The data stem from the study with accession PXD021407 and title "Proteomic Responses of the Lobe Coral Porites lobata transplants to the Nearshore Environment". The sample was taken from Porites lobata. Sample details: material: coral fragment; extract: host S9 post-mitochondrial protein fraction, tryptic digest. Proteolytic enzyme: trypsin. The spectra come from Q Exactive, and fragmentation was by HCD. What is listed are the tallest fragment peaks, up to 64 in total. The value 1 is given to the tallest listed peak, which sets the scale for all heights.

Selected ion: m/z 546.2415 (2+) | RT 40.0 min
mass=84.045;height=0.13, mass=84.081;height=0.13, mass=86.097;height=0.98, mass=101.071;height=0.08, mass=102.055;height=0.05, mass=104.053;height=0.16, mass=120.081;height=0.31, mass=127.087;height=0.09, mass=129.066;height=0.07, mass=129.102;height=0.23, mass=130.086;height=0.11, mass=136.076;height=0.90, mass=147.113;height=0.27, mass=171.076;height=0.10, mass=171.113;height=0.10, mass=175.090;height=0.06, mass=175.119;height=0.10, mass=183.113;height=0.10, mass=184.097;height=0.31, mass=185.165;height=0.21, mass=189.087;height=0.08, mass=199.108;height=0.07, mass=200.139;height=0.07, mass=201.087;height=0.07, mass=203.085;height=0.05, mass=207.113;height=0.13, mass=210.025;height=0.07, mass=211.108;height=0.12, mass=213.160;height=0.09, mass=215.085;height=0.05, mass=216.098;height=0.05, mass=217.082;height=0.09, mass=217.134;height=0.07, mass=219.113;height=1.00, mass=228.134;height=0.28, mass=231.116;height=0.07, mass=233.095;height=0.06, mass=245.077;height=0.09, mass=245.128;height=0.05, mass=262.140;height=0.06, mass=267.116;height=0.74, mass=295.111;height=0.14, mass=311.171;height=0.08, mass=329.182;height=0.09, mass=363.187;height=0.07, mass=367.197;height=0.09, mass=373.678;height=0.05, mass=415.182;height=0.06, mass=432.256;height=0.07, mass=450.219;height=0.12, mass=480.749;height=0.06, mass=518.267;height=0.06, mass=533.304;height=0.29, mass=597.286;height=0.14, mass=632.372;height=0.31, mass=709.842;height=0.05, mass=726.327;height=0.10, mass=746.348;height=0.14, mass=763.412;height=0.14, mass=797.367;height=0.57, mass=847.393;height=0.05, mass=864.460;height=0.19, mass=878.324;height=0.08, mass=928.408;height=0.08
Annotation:
136.076	imm. Y
267.116	a_2
797.367	y_7
120.081	imm. F
147.113	y_1
129.102	y_1-H2O
104.053	imm. M
295.111	b_2
597.286	y_5
84.045	imm. E-H2O
84.081	imm. K-NH3
450.219	y_4
130.086	y_1-NH3
726.327	y_6
928.408	y_8
363.187	y_3
262.140	y_2
102.055	imm. E
Assignment: YMAEFSTDK
Reliability: 0.99
Runners-up: none found
Mods: none | Theoretical neutral mass: 1090.4641 Da | Precursor mass error: +4.0 ppm | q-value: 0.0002 | From protein: 14-3-3 domain-containing protein (PLOB_00047451, A0ABN8PSS7) | Position in protein: 134-142 | Observed mass: 1090.468 Da | Order not fixed by the main ion series: none
Likely also present: LNTMVTSAVR (2+, m/z 546.30): y_1 175.119, b_2 228.134, b_3 329.182, y_4 432.256, y_5 533.304, y_6 632.372, y_7 763.412, y_8 864.460